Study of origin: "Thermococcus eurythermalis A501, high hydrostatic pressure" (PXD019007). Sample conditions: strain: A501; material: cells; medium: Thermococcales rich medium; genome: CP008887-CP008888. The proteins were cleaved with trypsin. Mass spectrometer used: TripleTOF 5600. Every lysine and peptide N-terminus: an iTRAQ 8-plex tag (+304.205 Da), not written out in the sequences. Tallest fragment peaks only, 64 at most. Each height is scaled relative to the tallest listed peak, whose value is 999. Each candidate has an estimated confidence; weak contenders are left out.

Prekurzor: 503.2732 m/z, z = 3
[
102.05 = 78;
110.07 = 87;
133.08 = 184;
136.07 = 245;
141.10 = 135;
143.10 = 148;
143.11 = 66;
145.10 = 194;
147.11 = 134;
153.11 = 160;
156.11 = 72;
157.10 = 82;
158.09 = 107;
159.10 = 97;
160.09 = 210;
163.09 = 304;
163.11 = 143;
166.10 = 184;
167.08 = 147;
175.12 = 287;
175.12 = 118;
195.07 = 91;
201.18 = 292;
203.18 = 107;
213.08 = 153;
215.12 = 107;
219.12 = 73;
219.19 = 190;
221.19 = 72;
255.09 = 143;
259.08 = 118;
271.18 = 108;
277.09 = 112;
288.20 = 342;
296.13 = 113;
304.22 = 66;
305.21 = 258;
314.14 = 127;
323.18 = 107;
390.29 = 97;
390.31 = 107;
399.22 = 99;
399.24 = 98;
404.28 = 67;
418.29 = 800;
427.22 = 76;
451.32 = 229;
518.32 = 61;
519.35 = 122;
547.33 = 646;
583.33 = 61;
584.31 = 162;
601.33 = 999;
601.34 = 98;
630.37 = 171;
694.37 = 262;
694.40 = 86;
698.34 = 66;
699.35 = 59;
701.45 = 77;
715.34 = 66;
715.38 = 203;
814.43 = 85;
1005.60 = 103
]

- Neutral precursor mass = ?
  The value is 1506.798 Da, the product of (m/z − 1.00728) and 3.

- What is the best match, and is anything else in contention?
  * LEM[+15.9949]VNPSEIR (99%)

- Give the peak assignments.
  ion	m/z
imm E	102.05
y_1-NH3	158.09
y_1	175.12
y_2-NH3	271.18
y_2	288.20
a_1	390.31
y_3-H2O	399.24
b_1	418.29
a_2	519.35
b_2	547.33
y_5-H2O	583.33
y_5-NH3	584.31
y_5	601.33
b_3-CH4SO	630.37
b_3	694.37
y_6-NH3	698.34
y_6	715.38
y_7	814.43

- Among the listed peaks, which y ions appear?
  y1, y2, y5, y6 and y7.

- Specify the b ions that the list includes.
  b1, b2 and b3.

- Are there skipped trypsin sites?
  None.